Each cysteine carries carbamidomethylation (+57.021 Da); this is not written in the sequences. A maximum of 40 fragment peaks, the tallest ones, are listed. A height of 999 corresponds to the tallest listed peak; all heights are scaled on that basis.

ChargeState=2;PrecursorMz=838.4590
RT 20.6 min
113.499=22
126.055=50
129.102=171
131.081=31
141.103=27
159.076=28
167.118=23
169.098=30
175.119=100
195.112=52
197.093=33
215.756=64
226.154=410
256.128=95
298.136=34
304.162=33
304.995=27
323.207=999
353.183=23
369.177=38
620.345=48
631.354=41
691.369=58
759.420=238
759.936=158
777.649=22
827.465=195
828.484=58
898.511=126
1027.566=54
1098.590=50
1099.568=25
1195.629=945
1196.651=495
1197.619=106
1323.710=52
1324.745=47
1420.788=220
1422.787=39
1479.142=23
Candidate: SAPPKPAEAPVSLQQR, near certain
Molecular formula: C73H122N22O23 | Calculated monoisotopic mass: 1674.9053 Da | Precursor error: -1.1 ppm | Bond coverage: 10 of 15 | Order not fixed by the main ion series: S1-A2, P10-V11, S12-Q15
Fragment assignments: {"y(1)": 175.119, "y(5)": 631.354, "y(7)": 827.465, "y(8)": 898.511, "y(9)": 1027.566, "y(10)": 1098.590, "y(11)": 1195.629, "y(13)": 1420.788, "y(14)^2": 759.420, "b(2)": 159.076, "b(3)": 256.128, "b(4)": 353.183, "a(2)": 131.081, "int. AP-CO": 141.103, "int. PP-CO": 167.118, "int. AP": 169.098, "int. PP": 195.112, "int. PK": 226.154, "int. PPK": 323.207, "int. PAEA": 369.177}

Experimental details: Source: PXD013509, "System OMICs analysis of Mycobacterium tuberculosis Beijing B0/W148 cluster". Sample organism: Mycobacterium tuberculosis. Sample details: material: cells; medium: Middlebrook 7H9 with OADC; extract: whole-cell lysate, in-gel trypsin digest. Protein digestion was performed with trypsin. Measurements were performed with Q Exactive as the instrument.